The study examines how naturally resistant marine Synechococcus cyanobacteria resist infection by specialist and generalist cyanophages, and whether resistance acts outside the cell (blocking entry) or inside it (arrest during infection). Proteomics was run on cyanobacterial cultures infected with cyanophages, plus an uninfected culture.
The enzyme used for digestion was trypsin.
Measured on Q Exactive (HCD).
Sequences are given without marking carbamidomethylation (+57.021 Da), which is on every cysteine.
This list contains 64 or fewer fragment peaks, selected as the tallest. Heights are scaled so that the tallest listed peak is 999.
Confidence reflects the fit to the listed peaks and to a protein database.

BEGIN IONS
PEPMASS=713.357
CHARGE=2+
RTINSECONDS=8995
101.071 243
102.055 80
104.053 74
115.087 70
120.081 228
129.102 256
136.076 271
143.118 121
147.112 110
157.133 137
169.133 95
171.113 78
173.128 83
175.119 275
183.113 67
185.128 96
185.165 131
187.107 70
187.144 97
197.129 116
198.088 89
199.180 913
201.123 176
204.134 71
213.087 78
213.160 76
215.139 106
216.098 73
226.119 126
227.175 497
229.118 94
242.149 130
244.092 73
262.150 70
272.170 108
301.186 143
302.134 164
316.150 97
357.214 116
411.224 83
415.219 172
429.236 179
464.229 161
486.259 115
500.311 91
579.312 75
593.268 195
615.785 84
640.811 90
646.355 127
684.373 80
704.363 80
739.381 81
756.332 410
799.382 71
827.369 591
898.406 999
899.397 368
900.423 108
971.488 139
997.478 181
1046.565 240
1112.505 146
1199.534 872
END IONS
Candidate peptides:
* LLSDVAAYEAMSR, probability 0.99
Molecular formula: C61H100N16O21S
Monoisotopic mass: 1424.6970 Da
Backbone bonds with an ion: 10 of 12
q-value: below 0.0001
Peak annotations:
mz,ion
175.119,y(1)
262.150,y(2)
464.229,y(4)
593.268,y(5)
756.332,y(6)
827.369,y(7)
898.406,y(8)
997.478,y(9)
1112.505,y(10)
1199.534,y(11)
227.175,b(2)
429.236,b(4)
411.224,b(4)-H2O
199.180,a(2)
143.118,internal VA-CO
171.113,internal VA
173.128,internal LS-CO
183.113,internal LS-H2O
201.123,internal LS
242.149,internal VAA
302.134,internal SDV
316.150,internal LSD
415.219,internal LSDV
102.055,immonium E
104.053,immonium M
136.076,immonium Y